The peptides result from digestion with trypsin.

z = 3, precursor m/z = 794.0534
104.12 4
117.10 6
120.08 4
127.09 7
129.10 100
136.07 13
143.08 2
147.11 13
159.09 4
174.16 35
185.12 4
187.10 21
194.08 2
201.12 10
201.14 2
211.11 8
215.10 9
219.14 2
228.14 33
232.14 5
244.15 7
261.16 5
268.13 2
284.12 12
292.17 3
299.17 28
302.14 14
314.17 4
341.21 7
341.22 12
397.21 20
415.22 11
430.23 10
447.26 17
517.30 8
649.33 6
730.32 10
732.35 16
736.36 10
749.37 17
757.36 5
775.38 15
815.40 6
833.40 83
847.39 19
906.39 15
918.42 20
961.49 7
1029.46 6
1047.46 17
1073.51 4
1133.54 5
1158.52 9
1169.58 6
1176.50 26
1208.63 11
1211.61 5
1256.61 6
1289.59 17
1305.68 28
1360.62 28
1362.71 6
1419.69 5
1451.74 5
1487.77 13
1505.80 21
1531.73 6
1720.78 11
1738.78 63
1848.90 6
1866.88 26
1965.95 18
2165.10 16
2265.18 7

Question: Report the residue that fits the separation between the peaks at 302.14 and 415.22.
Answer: Delta = 113.08; match: leucine or isoleucine (L/I) (residue mass 113.08).

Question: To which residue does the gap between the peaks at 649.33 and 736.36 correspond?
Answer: Subtraction gives 87.03, which matches the residue mass of serine (S) (87.03).

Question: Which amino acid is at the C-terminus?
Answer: Lysine, written K.

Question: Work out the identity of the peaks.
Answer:
129.10 → y1-18
136.07 → immonium Y
147.11 → y1
187.10 → a2
215.10 → b2
284.12 → b3-18
302.14 → b3
397.21 → b4-18
415.22 → b4
430.23 → y5-17
447.26 → y5
649.33 → y7
736.36 → y8
815.40 → y9-18
833.40 → y9
961.49 → y10
1169.58 → b11
1211.61 → y12
1256.61 → b12
1419.69 → b13
1720.78 → y17-18
1738.78 → y17
1848.90 → y18-18
1866.88 → y18
1965.95 → y19
2265.18 → y22

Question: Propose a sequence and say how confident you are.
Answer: DVSIVKPEEGDSYKPSSDGGSVK
Estimated probability: 0.99
Alternative assignments: -